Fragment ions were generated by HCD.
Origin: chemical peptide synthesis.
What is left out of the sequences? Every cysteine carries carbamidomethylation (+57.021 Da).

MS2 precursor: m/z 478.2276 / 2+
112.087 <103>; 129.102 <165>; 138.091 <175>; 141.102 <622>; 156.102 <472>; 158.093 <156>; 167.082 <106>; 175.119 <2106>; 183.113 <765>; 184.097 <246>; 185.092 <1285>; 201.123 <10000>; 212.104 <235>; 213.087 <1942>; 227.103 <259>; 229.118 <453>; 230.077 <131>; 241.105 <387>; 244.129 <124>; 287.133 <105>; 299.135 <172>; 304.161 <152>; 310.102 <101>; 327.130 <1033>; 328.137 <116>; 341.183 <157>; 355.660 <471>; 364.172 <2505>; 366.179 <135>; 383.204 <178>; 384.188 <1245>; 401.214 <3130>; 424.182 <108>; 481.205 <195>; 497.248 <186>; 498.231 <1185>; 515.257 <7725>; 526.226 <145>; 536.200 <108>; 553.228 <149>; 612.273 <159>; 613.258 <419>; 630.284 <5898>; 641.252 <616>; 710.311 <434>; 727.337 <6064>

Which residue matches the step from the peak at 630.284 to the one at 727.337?
Gap of 97.053 observed, consistent with residue mass 97.053 for proline (P).

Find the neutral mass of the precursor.
First m/z − 1.00728, then × 2: 954.441 Da.

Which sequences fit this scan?
DLPDNPER
Estimated probability: 0.99

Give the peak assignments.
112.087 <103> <imm. R-NH3>; 129.102 <165> <unassigned>; 138.091 <175> <unassigned>; 141.102 <622> <unassigned>; 156.102 <472> <unassigned>; 158.093 <156> <y1-NH3>; 167.082 <106> <unassigned>; 175.119 <2106> <y1>; 183.113 <765> <unassigned>; 184.097 <246> <unassigned>; 185.092 <1285> <PD-CO internal>; 201.123 <10000> <a2>; 212.104 <235> <NP internal>; 213.087 <1942> <PD internal>; 227.103 <259> <PE internal>; 229.118 <453> <b2>; 230.077 <131> <DN internal>; 241.105 <387> <unassigned>; 244.129 <124> <unassigned>; 287.133 <105> <y2-NH3>; 299.135 <172> <unassigned>; 304.161 <152> <y2>; 310.102 <101> <unassigned>; 327.130 <1033> <PDN internal>; 328.137 <116> <unassigned>; 341.183 <157> <unassigned>; 355.660 <471> <y6-NH3(2+)>; 364.172 <2505> <y6(2+)>; 366.179 <135> <unassigned>; 383.204 <178> <y3-H2O>; 384.188 <1245> <y3-NH3>; 401.214 <3130> <y3>; 424.182 <108> <PDNP internal>; 481.205 <195> <unassigned>; 497.248 <186> <y4-H2O>; 498.231 <1185> <y4-NH3>; 515.257 <7725> <y4>; 526.226 <145> <unassigned>; 536.200 <108> <unassigned>; 553.228 <149> <PDNPE internal>; 612.273 <159> <y5-H2O>; 613.258 <419> <y5-NH3>; 630.284 <5898> <y5>; 641.252 <616> <unassigned>; 710.311 <434> <y6-NH3>; 727.337 <6064> <y6>

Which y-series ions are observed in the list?
y1, y2, y3, y4, y5 and y6.